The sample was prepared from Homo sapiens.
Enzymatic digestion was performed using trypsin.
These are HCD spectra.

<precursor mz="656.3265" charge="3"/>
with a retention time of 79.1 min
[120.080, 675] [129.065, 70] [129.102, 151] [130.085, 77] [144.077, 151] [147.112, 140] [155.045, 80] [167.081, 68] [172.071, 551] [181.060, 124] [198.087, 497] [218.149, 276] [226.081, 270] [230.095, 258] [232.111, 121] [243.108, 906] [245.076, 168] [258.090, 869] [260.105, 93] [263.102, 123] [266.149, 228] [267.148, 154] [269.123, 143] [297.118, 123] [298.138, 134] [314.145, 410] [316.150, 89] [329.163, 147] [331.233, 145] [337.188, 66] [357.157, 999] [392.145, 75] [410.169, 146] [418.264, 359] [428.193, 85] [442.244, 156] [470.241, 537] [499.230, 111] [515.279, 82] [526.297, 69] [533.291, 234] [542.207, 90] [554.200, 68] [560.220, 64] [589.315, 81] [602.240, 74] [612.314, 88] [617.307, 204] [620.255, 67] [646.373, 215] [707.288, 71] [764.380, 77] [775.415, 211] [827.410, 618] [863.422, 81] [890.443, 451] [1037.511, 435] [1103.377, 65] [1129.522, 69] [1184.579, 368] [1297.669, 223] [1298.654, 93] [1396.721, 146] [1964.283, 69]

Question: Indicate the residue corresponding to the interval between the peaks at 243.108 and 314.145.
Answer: Observed difference: 71.037. Matching residue: alanine (A). Residue mass: 71.037.

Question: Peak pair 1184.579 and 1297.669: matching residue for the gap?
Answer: The difference is 113.090, which corresponds to leucine or isoleucine (L/I), residue mass 113.084.

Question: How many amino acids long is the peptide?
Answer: Number of residues: 17.

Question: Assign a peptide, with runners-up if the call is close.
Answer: (+43.01)-QAAPC(+57.02)VLFFDELDSIAK
Est. probability: 99%
Runners-up: nothing close

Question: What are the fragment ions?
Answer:
- 147.112: y1
- 218.149: y2
- 331.233: y3
- 418.264: y4
- 533.291: y5
- 267.148: y5++
- 646.373: y6
- 775.415: y7
- 890.443: y8
- 1037.511: y9
- 1184.579: y10
- 1297.669: y11
- 1396.721: y12
- 827.410: y14++
- 172.071: b1
- 243.108: b2
- 314.145: b3
- 129.102: y1-H2O
- 130.085: y1-NH3
- 515.279: y5-H2O
- 226.081: b2-NH3
- 297.118: b3-NH3
- 554.200: b5-NH3
- 144.077: a1
- 230.095: int PC(+57.02)-CO
- 232.111: int C(+57.02)V-CO
- 245.076: int DE
- 258.090: int PC(+57.02)
- 260.105: int C(+57.02)V
- 263.102: int FD
- 298.138: int LDS-H2O
- 316.150: int LDS
- 357.157: int PC(+57.02)V
- 392.145: int FDE
- 410.169: int FFD
- 428.193: int APC(+57.02)V
- 470.241: int PC(+57.02)VL
- 617.307: int PC(+57.02)VLF
- 764.380: int PC(+57.02)VLFF
- 120.080: immonium F

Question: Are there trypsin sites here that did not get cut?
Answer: It has none.